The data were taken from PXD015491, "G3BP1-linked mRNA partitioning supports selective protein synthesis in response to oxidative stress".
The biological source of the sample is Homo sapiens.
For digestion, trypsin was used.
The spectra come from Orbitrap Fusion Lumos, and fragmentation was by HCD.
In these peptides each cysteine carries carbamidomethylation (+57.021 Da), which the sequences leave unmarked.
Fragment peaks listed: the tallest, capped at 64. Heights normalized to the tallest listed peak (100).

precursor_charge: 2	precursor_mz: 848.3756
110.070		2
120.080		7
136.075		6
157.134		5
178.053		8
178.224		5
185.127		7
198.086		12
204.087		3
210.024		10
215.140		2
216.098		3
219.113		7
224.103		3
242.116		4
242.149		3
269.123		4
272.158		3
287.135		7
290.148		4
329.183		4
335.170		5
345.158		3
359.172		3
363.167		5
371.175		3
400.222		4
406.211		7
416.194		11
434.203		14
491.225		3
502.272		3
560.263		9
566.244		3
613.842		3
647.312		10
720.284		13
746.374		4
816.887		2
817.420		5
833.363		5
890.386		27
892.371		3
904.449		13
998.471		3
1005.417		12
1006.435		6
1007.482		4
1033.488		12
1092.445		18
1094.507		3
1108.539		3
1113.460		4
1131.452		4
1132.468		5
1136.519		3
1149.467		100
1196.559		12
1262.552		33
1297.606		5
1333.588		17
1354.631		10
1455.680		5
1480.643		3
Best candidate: GSAFAIGSDGLCCQSR[Label:13C(6)15N(4)] - 0.99
Modifications: a heavy SILAC label on R16
Monoisotopic mass: 1694.7380 Da
Mass error: -0.8 ppm
Matched intensity: 64%
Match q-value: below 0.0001
Protein: ATP-dependent RNA helicase DDX1 (DDX1, Q92499)
Order not shown by the fragments: G1-A3
Fragment matches: 120.08 -> imm. F, 185.13 -> y1, 198.09 -> b3-H2O, 216.10 -> b3, 219.11 -> internal AF, 242.15 -> internal AIG, 272.16 -> y2, 290.15 -> internal AFA, 329.18 -> internal AIGS, 335.17 -> a4, 345.16 -> b4-H2O, 363.17 -> b4, 400.22 -> y3, 406.21 -> a5, 416.19 -> b5-H2O, 434.20 -> b5, 720.28 -> y5, 833.36 -> y6, 890.39 -> y7, 1005.42 -> y8, 1092.45 -> y9, 1131.45 -> y10-H2O, 1136.52 -> b12, 1149.47 -> y10, 1262.55 -> y11, 1333.59 -> y12, 1480.64 -> y13